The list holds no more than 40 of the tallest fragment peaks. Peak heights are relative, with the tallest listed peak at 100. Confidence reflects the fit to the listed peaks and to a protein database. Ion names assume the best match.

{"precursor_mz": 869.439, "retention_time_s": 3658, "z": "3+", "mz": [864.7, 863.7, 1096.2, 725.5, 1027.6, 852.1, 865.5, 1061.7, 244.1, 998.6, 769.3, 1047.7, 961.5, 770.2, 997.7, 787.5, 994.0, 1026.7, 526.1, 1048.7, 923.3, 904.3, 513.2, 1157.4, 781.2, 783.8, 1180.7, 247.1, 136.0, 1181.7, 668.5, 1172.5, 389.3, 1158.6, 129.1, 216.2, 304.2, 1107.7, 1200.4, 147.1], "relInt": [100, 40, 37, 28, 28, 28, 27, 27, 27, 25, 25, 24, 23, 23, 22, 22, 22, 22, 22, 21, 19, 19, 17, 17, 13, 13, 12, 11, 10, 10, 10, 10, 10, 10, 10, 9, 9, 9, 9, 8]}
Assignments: 136.0 -> immonium Y, 147.1 -> y1+, 244.1 -> y2+, 247.1 -> b2+, 304.2 -> b3+, 513.2 -> y5+, 725.5 -> b13++, 783.8 -> y14++, 787.5 -> y22+++, 852.1 -> b16++, 863.7 -> precursor-H2O+++, 904.3 -> y8+, 1026.7 -> y19++, 1047.7 -> b19++, 1096.2 -> b20++, 1157.4 -> y11+, 1158.6 -> y11+ iso1, 1180.7 -> y22++
ID: VFGLHSVSRGMYDGPVYEVPATPK [fairly high, 90%]
Modified residues: none
Formula: C119H180N30O34S
Monoisotopic mass: 2605.2999 Da
Matched intensity: 43%
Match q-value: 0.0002
Protein match: Dihydropyrimidinase-related protein 1 (Crmp1, P97427)
Protein positions: 488-511
Protein's organism: Mus musculus
Precursor neutral mass: 2605.295 Da
Order not fixed by the main ion series: V1-F2, L4-H5, S6-G10, M11-D13, G14-V16, Y17-V19, A21-T22

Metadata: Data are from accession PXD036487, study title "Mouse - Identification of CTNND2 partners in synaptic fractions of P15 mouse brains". Species: Mus musculus. The sample: strain: Swiss; material: brain synaptic membrane fraction; time: postnatal day 15. The protease here was trypsin. Mass spectrometer Orbitrap Fusion, fragmentation HCD. The fragment scans are low resolution (about ±0.5 m/z).